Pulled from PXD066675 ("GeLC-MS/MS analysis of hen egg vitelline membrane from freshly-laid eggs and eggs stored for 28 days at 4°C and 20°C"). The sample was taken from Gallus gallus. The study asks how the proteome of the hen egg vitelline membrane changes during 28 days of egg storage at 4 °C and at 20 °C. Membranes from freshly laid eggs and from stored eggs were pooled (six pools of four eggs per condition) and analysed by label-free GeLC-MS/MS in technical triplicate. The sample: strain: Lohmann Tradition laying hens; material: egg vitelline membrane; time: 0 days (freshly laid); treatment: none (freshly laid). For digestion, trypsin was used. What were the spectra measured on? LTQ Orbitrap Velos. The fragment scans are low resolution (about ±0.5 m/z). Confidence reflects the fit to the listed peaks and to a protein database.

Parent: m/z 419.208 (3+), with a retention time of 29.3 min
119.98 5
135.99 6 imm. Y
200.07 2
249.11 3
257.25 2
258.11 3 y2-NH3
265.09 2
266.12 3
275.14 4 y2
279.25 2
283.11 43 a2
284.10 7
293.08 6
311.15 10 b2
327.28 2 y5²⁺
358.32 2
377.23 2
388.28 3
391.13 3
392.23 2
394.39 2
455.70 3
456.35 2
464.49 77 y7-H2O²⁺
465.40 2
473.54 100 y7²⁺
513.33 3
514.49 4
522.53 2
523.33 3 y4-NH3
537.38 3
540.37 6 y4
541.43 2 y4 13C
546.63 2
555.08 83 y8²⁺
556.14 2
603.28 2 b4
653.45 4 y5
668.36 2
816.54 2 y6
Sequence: FYEYLQHQK 0.99
Mods: none
Chemical formula: C60H82N14O16
Theoretical neutral mass: 1254.6033 Da
Bonds covered: 6 of 8
Measured neutral mass: 1254.602 Da